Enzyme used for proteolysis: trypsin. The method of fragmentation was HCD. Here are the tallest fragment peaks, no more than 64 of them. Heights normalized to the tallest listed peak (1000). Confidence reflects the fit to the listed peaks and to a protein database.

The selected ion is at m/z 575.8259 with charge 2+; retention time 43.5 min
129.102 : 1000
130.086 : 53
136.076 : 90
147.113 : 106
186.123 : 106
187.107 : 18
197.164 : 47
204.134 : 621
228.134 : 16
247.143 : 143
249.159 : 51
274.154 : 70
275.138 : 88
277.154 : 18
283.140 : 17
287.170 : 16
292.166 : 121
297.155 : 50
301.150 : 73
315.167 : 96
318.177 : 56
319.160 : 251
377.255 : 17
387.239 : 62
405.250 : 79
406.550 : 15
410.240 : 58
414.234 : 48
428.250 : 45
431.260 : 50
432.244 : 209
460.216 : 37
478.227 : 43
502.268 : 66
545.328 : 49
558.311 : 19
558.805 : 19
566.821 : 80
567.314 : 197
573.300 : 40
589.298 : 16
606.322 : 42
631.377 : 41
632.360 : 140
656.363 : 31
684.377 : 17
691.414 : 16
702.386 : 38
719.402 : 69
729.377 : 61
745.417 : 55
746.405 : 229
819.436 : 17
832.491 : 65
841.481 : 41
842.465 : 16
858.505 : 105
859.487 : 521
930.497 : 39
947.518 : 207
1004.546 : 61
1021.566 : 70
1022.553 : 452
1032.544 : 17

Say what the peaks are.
{"y1-H2O": 129.10, "y1-NH3": 130.09, "imm Y": 136.08, "y1": 147.11, "y2-H2O": 186.12, "y2-NH3": 187.11, "y2": 204.13, "internal LN": 228.13, "internal YL-CO": 249.16, "b2-H2O": 274.15, "b2-NH3": 275.14, "internal YL": 277.15, "b2": 292.17, "internal LNS-H2O": 297.16, "y3-H2O": 301.15, "internal LNS": 315.17, "y3": 319.16, "a3": 377.26, "b3-H2O": 387.24, "b3": 405.25, "y4-H2O": 414.23, "internal LNSI": 428.25, "y4": 432.24, "internal YLNS": 478.23, "b4-NH3": 502.27, "y5": 545.33, "precursor-H2O²⁺": 566.82, "precursor-NH3²⁺": 567.31, "b5-NH3": 589.30, "b5": 606.32, "y6": 632.36, "a6": 691.41, "b6-NH3": 702.39, "b6": 719.40, "y7-NH3": 729.38, "y7": 746.41, "b7": 832.49, "y8-H2O": 841.48, "y8-NH3": 842.47, "y8": 859.49, "b8-NH3": 930.50, "b8": 947.52, "b9": 1004.55, "y9": 1022.55}

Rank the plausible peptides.
KYLNSILN[Deamidated]GK
Certainty: near certain

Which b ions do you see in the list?
b2, b3, b5, b6, b7, b8 and b9.

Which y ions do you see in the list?
y1, y2, y3, y4, y5, y6, y7, y8 and y9.

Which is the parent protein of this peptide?
VIP peptides (VIP, P01282), residues 145 to 154.

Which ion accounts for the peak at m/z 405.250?
The annotation at m/z 405.250 is b3, which stands for the first 3 residues (KYL), charge 1+.